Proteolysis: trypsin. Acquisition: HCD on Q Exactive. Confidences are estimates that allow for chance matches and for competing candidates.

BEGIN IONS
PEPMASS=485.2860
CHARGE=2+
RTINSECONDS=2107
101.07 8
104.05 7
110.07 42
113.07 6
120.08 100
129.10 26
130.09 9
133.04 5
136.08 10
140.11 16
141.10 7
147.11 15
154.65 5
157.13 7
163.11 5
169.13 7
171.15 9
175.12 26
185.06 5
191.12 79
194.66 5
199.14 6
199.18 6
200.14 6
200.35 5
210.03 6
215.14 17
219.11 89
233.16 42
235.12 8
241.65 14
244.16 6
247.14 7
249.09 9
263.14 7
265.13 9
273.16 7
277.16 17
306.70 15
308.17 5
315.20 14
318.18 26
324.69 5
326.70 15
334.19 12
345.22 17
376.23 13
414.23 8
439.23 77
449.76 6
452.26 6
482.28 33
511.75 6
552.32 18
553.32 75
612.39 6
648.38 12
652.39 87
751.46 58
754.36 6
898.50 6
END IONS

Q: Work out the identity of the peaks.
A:
- y1 +R, 175.12
- y3 +GL, 345.22
- y4 +H, 482.28
- y4²⁺, 241.65
- y5 +A, 553.32
- y5²⁺, 277.16
- y6 +V, 652.39
- y6²⁺, 326.70
- y7 +V, 751.46
- y7²⁺, 376.23
- y8²⁺ +F, 449.76
- b2 +AF, 219.11
- b3 +V, 318.18
- a2, 191.12
- internal VV-CO, 171.15
- internal VV, 199.14
- internal FV, 247.14
- internal VAH, 308.17
- Imm-H, 110.07
- Imm-F, 120.08

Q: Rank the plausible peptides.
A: AFVVAHGLR
Assignment confidence: secure

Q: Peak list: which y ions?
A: y1, y3, y4, y5, y6, y7 and y8.

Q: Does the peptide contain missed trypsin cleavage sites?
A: No.